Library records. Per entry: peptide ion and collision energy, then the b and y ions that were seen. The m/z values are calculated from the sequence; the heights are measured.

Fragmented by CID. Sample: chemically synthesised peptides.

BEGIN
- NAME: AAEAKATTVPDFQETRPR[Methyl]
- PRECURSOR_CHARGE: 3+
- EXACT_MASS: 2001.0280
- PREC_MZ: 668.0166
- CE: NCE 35
272.124(0.050) <b(3)>
286.187(0.020) <y(2)>
343.161(0.060) <b(4)>
400.722(0.010) <y(6)^2>
471.256(0.030) <b(5)>
474.257(0.330) <y(7)^2>
542.293(0.080) <b(6)>
543.336(0.040) <y(4)>
580.296(0.160) <y(9)^2>
629.831(0.090) <y(10)^2>
643.341(0.030) <b(7)>
680.354(0.070) <y(11)^2>
730.878(0.470) <y(12)^2>
744.389(0.020) <b(8)>
766.397(1.000) <y(13)^2>
830.444(0.280) <y(14)^2>
843.457(0.050) <b(9)>
858.931(0.010) <b(16)^2>
865.963(0.120) <y(15)^2>
930.484(0.040) <y(16)^2>
947.506(0.020) <y(7)>
1055.537(0.060) <b(11)>
END

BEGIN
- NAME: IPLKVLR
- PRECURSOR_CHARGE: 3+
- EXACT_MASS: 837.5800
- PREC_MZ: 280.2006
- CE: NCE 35
194.139(0.020) <y(3)^2>
211.144(0.020) <b(2)>
288.203(0.020) <y(2)>
314.729(0.110) <y(5)^2>
363.255(1.000) <y(6)^2>
387.271(0.010) <y(3)>
END

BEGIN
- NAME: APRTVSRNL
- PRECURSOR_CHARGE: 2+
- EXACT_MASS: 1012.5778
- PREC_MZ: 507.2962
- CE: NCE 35
325.198(0.182) <b(3)>
384.727(1.000) <b(7)^2>
423.251(0.455) <y(7)^2>
471.778(0.182) <y(8)^2>
489.278(0.455) <y(4)>
525.314(0.182) <b(5)>
588.346(0.182) <y(5)>
612.346(0.182) <b(6)>
689.394(0.727) <y(6)>
END

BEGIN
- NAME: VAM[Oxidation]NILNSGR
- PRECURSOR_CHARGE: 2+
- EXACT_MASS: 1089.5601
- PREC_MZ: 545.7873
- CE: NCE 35
171.113(0.020) <b(2)>
175.119(0.050) <y(1)>
232.140(0.100) <y(2)>
318.148(0.100) <b(3)>
319.172(0.350) <y(3)>
432.191(0.170) <b(4)>
433.215(0.790) <y(4)>
460.735(1.000) <y(8)^2>
496.253(0.340) <y(9)^2>
658.359(0.280) <b(6)>
659.383(0.280) <y(6)>
772.402(0.130) <b(7)>
773.426(0.610) <y(7)>
859.434(0.040) <b(8)>
916.456(0.010) <b(9)>
920.462(0.180) <y(8)>
991.499(0.030) <y(9)>
END

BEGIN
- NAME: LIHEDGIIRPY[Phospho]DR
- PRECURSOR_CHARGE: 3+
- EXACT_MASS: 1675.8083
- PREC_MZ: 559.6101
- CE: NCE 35
175.119(0.056) <y(1)>
227.175(0.056) <b(2)>
364.234(0.167) <b(3)>
393.668(0.111) <y(5)^2>
524.301(0.222) <b(9)^2>
533.176(0.167) <y(3)>
535.263(0.389) <y(8)^2>
592.777(0.278) <y(9)^2>
608.304(0.111) <b(5)>
630.228(0.167) <y(4)>
657.298(0.389) <y(10)^2>
725.827(1.000) <y(11)^2>
751.856(0.278) <b(12)^2>
778.409(0.056) <b(7)>
END

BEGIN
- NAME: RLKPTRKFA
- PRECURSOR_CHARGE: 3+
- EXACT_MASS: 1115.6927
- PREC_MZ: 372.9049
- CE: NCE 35
237.123(0.273) <y(2)>
270.192(0.182) <b(2)>
360.214(0.727) <y(6)^2>
398.287(0.636) <b(3)>
424.261(0.182) <y(7)^2>
440.796(1.000) <b(7)^2>
514.330(0.545) <b(8)^2>
622.367(0.091) <y(5)>
719.420(0.273) <y(6)>
END

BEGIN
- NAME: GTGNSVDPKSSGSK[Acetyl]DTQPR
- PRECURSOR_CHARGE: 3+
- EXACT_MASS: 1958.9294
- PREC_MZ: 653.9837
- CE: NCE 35
272.172(0.150) <y(2)>
330.141(0.030) <b(4)>
393.709(0.030) <y(6)^2>
400.230(0.070) <y(3)>
417.173(0.030) <b(5)>
437.225(0.040) <y(7)^2>
465.736(0.010) <y(8)^2>
501.278(0.120) <y(4)>
509.252(0.020) <y(9)^2>
515.744(0.020) <b(11)^2>
516.241(0.030) <b(6)>
544.254(0.030) <b(12)^2>
552.768(0.030) <y(10)^2>
587.770(0.020) <b(13)^2>
616.305(0.180) <y(5)>
616.815(0.070) <y(11)^2>
631.268(0.170) <b(7)>
665.341(1.000) <y(12)^2>
672.823(0.050) <b(14)^2>
722.855(0.580) <y(13)^2>
728.321(0.010) <b(8)>
730.337(0.060) <b(15)^2>
772.389(0.450) <y(14)^2>
780.860(0.040) <b(16)^2>
786.410(0.030) <y(6)>
815.905(0.360) <y(15)^2>
844.890(0.190) <b(17)^2>
856.416(0.010) <b(9)>
873.442(0.110) <y(7)>
893.416(0.070) <b(18)^2>
901.437(0.240) <y(17)^2>
930.464(0.030) <y(8)>
1030.480(0.010) <b(11)>
1087.501(0.010) <b(12)>
1104.528(0.020) <y(10)>
END

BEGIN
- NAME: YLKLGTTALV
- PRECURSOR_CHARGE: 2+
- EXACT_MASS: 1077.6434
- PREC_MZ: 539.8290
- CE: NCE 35
231.170(0.110) <y(2)>
277.155(0.260) <b(2)>
302.207(0.020) <y(3)>
389.229(0.020) <b(7)^2>
401.755(0.010) <y(8)^2>
403.255(0.040) <y(4)>
405.250(0.210) <b(3)>
424.747(0.380) <b(8)^2>
458.297(0.070) <y(9)^2>
481.289(1.000) <b(9)^2>
504.303(0.080) <y(5)>
518.334(0.230) <b(4)>
561.324(0.040) <y(6)>
575.355(0.060) <b(5)>
674.408(0.220) <y(7)>
676.403(0.080) <b(6)>
777.451(0.070) <b(7)>
802.503(0.950) <y(8)>
848.488(0.700) <b(8)>
915.587(0.040) <y(9)>
961.572(0.280) <b(9)>
END

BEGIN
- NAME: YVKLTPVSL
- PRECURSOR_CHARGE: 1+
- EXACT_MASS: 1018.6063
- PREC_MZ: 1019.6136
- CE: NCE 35
391.234(0.040) <b(3)>
415.255(0.200) <y(4)>
504.318(0.190) <b(4)>
516.303(0.200) <y(5)>
605.366(1.000) <b(5)>
629.387(0.040) <y(6)>
702.419(0.020) <b(6)>
757.482(0.380) <y(7)>
801.487(0.290) <b(7)>
888.519(0.370) <b(8)>
END

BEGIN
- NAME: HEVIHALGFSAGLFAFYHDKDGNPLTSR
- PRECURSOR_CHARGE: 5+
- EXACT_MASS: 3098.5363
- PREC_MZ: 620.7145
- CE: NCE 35
183.592(0.010) <b(3)^2>
262.151(0.030) <y(2)>
267.109(0.050) <b(2)>
287.171(0.110) <y(5)^2>
308.664(0.470) <b(5)^2>
329.845(0.070) <y(9)^3>
344.193(0.490) <y(6)^2>
363.199(0.170) <y(3)>
364.526(0.030) <b(10)^3>
366.177(0.060) <b(3)>
368.188(0.020) <y(10)^3>
388.205(0.010) <b(11)^3>
400.724(0.170) <b(7)^2>
407.212(0.030) <b(12)^3>
413.874(0.050) <y(11)^3>
429.235(0.270) <b(8)^2>
430.217(0.030) <y(8)^2>
444.907(0.030) <b(13)^3>
468.229(0.090) <y(12)^3>
476.283(0.100) <y(4)>
479.261(0.210) <b(4)>
494.265(0.130) <y(9)^2>
502.769(0.160) <b(9)^2>
517.251(0.200) <y(13)^3>
540.930(0.090) <y(14)^3>
546.285(0.170) <b(10)^2>
551.778(0.180) <y(10)^2>
566.631(0.060) <b(16)^3>
573.336(0.610) <y(5)>
581.804(0.090) <b(11)^2>
589.953(0.360) <y(15)^3>
610.315(0.600) <b(12)^2>
627.648(0.030) <y(16)^3>
646.655(0.260) <y(17)^3>
666.857(0.690) <b(13)^2>
670.334(0.250) <y(18)^3>
687.378(0.120) <y(6)>
699.345(0.420) <y(19)^3>
701.839(0.270) <y(12)^2>
705.015(0.050) <b(19)^3>
740.391(0.320) <b(14)^2>
744.400(0.160) <y(7)>
748.367(0.340) <y(20)^3>
767.375(1.000) <y(21)^3>
775.909(0.650) <b(15)^2>
786.055(0.070) <b(21)^3>
800.441(0.130) <b(7)>
805.062(0.620) <b(22)^3>
810.892(0.380) <y(14)^2>
828.748(0.150) <y(23)^3>
843.077(0.200) <b(23)^3>
849.444(0.080) <b(16)^2>
857.463(0.160) <b(8)>
859.427(0.080) <y(8)>
874.435(0.040) <y(24)^3>
875.428(0.100) <b(24)^3>
884.426(0.580) <y(15)^2>
912.129(0.010) <y(25)^3>
913.122(0.020) <b(25)^3>
930.975(0.040) <b(17)^2>
940.968(0.060) <y(16)^2>
969.479(0.320) <y(17)^2>
975.815(0.010) <b(27)^3>
987.522(0.060) <y(9)>
988.166(0.040) <y(27)^3>
1004.531(0.080) <b(9)>
1048.513(0.220) <y(19)^2>
1057.018(0.010) <b(19)^2>
1102.549(0.030) <y(10)>
1122.048(0.030) <y(20)^2>
1150.558(0.040) <y(21)^2>
1178.579(0.020) <b(21)^2>
END

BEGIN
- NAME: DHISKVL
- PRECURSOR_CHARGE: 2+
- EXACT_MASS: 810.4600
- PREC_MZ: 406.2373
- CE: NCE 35
132.102(0.120) <y(1)>
231.170(0.160) <y(2)>
253.093(1.000) <b(2)>
291.156(0.020) <b(5)^2>
340.690(0.480) <b(6)^2>
348.724(0.580) <y(6)^2>
359.265(0.060) <y(3)>
366.177(0.450) <b(3)>
446.297(0.420) <y(4)>
453.209(0.070) <b(4)>
559.381(0.720) <y(5)>
581.304(0.270) <b(5)>
680.373(0.260) <b(6)>
END

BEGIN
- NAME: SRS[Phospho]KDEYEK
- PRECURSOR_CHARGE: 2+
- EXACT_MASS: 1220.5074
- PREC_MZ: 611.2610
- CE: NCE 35
244.140(0.170) <b(2)>
276.155(0.230) <y(2)>
327.634(0.020) <b(5)^2>
342.148(0.060) <y(5)^2>
392.155(0.030) <b(6)^2>
406.195(0.050) <y(6)^2>
411.139(0.090) <b(3)>
439.219(0.310) <y(3)>
473.687(0.040) <b(7)^2>
489.694(0.150) <y(7)^2>
538.208(0.360) <b(8)^2>
539.234(0.260) <b(4)>
568.261(1.000) <y(4)>
654.261(0.380) <b(5)>
683.288(0.270) <y(5)>
783.303(0.240) <b(6)>
811.383(0.120) <y(6)>
946.367(0.150) <b(7)>
978.382(0.200) <y(7)>
1075.409(0.360) <b(8)>
END